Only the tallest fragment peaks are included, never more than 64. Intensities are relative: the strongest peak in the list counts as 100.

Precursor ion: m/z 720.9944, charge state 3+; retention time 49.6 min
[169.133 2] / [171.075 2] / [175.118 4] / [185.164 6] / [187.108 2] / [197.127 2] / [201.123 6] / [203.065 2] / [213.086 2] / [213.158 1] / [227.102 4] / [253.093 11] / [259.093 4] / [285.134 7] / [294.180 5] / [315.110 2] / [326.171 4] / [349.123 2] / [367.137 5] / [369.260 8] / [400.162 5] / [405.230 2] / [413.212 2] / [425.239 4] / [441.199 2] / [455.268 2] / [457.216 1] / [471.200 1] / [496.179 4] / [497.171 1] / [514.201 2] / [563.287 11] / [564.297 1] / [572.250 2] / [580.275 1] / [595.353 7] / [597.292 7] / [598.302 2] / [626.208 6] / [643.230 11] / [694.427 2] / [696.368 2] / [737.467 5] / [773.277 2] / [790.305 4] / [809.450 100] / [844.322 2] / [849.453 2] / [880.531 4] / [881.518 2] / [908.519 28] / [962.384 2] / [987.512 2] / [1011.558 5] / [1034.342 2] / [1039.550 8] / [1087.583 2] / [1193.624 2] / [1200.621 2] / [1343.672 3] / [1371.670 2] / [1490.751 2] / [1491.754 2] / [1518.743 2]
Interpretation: LVRPEVDVMC[Carbamidomethyl]TAFHDNEE
Conf.: 0.99
Chemical formula: C91H141N25O32S2
Calculated monoisotopic mass: 2159.9616 Da
Cleavages seen: 10 of 17
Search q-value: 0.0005
Protein match: Albumin (ALB, P02768)
Organism: Homo sapiens
Measured neutral mass: 2159.961 Da
Order not fixed by the main ion series: L1-V2, P4-E5, T11-A12, H14-E18
Fragment assignments: 809.45: b7 | 908.52: b8 | 253.09: HD internal | 643.23: y5 | 369.26: b3 | 1039.55: b9 | 285.13: FH internal | 595.35: b5 | 185.16: a2 | 626.21: y5-NH3 | 367.14: HDN internal | 1011.56: a9 | 400.16: FHD internal | 496.18: HDNE internal | 326.17: PEV internal | 227.10: PE internal | 790.31: y6 | 259.09: y2-H2O | 1343.67: a12 | 773.28: y6-NH3 | 441.20: PEVD internal | 1491.75: a13 13C | 694.43: b6 | 962.38: y8 | 1490.75: a13 | 405.23: b7^2 | 514.20: FHDN internal | 1518.74: b13 | 1371.67: b12 | 457.22: TAFH internal | 213.16: b2 | 471.20: AFHD internal

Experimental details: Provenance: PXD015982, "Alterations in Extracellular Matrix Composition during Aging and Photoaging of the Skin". The biological source of the sample is Homo sapiens. Peptides were produced with trypsin as the protease. These spectra were measured on LTQ Orbitrap Velos.